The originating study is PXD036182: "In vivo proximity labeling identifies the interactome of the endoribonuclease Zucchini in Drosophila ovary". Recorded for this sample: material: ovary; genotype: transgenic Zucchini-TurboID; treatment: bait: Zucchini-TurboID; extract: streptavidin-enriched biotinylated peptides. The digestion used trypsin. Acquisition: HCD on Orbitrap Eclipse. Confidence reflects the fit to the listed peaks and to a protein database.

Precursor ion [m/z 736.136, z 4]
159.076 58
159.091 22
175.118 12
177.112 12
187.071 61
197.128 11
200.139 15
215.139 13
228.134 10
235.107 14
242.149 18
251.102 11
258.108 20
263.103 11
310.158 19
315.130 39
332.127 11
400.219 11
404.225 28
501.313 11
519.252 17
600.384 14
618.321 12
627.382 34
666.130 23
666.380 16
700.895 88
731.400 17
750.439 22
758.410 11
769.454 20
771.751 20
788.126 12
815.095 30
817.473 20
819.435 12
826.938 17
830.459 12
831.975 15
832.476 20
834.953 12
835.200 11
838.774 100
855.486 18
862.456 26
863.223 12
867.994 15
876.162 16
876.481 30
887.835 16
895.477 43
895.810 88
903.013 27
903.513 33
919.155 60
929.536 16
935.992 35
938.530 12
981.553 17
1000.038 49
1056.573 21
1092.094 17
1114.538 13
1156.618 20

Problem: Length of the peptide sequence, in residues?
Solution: 28 amino acid residues.

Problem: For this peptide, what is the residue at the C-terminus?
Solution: Arginine [R].

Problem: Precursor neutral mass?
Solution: 2940.515 Da. Working: subtract the proton mass 1.00728 from the m/z, then multiply by 4.

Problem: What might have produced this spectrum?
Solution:
1) DAAGIAMEAIKFAHDTRVDVVLVDTAGR [very strong]

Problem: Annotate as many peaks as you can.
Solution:
y1 +R	175.118
y4 +TAG	404.225
y5 +D	519.252
y6 +V	618.321
y7 +L	731.400
y9 +VV	929.536
y13^2	700.895
y14^2 +D	758.410
y15^2 +H	826.938
y16^2 +A	862.456
y17^2 +F	935.992
y18^2 +K	1000.038
y19^2 +I	1056.573
y20^2 +A	1092.094
y21^2 +E	1156.618
y22^3 +M	815.095
y23^3 +A	838.774
y25^3 +GI	895.477
y26^3 +A	919.155
b2 +DA	187.071
b3 +A	258.108
b4 +G	315.130
a2	159.076
int AGI	242.149
int AME	332.127
y25^3 iso1	895.810